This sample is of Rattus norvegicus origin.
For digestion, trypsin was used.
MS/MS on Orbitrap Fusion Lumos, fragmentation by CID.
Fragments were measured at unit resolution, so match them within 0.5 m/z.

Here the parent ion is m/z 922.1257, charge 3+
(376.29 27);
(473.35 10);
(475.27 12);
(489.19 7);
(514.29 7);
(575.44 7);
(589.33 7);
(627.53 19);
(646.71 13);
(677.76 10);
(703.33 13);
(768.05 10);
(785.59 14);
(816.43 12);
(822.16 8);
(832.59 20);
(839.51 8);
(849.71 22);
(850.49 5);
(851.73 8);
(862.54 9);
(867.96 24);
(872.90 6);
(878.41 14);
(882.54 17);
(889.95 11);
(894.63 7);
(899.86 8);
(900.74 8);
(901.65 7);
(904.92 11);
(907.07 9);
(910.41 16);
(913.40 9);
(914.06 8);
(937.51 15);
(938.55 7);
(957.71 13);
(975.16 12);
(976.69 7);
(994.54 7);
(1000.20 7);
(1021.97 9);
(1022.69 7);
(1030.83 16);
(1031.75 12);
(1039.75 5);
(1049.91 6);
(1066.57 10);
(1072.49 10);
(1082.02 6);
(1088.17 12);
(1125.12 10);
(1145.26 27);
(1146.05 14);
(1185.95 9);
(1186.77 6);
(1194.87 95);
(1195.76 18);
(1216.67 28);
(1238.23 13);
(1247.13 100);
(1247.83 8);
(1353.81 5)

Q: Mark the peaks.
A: 816.43 -> y8 | 768.05 -> b10^2 | 832.59 -> b11^2 | 975.16 -> b14^2 | 1125.12 -> b18^2 | 1247.13 -> b20^2 | 1238.23 -> b20-18^2 | 867.96 -> y16^2 or b12^2 | 1030.83 -> b6 or y10

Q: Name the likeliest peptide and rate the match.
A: (tmt)-K(tmt)PSSGDFDLEEALTGGADEDPR
Certainty: confident
Not ruled out: none found

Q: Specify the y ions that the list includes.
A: y8.

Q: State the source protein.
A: Cd99 protein (Cd99, B4F7A5), residues 50 to 71.